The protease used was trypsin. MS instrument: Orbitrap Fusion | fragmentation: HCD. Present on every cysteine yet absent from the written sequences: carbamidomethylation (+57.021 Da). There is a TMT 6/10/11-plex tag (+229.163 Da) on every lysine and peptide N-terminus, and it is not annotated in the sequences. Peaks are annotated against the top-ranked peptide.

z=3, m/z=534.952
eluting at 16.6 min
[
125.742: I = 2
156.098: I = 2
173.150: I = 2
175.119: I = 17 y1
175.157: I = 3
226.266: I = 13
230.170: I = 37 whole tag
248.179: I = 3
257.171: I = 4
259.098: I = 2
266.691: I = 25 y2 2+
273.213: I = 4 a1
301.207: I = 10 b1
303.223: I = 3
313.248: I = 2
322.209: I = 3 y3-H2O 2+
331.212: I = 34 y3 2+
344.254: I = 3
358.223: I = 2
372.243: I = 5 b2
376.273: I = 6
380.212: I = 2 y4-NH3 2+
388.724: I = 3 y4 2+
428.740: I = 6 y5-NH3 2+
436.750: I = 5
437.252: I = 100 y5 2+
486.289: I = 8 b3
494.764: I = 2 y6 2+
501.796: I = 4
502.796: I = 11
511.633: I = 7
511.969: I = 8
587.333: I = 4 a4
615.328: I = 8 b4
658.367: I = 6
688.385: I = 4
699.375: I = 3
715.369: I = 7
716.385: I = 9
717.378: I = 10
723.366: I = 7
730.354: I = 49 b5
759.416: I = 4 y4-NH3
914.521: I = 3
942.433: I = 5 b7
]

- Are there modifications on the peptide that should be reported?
  Modifications to report: none.

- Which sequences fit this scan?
  - AANEDPDEKR [secure]

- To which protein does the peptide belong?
  Cyclic AMP-dependent transcription factor ATF-2 (ATF2, P15336), residues 346 to 355.

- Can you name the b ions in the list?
  b1, b2, b3, b4, b5 and b7.

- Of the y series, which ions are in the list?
  y1, y2, y3, y4, y5 and y6.